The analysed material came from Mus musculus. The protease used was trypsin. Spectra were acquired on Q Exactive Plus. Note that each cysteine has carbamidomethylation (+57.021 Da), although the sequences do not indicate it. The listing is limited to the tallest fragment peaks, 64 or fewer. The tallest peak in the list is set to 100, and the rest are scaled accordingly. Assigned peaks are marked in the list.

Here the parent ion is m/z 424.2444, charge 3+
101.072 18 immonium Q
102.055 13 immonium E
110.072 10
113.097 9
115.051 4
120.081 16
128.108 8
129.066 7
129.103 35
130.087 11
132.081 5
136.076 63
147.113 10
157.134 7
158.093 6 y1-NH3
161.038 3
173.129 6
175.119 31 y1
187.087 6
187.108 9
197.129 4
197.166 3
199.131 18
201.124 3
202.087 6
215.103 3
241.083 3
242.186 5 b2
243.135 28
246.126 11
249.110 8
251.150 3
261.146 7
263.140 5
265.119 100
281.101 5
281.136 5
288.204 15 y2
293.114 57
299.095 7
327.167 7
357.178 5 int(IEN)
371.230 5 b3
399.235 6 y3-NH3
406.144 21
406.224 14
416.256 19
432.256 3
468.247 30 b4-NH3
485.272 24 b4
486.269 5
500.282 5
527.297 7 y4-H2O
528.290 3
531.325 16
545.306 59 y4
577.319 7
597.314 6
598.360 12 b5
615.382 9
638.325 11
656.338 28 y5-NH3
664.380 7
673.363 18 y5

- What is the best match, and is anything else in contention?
  KIENLQEQLR
P(correct): 90%
Could also be: nothing close

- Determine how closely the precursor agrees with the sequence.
  With a calculated m/z of 424.2420, the error comes to +5.7 ppm.

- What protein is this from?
  ERC protein 2 (Erc2, Q6PH08), residues 547 to 556 (other genes whose proteins hold it: 1).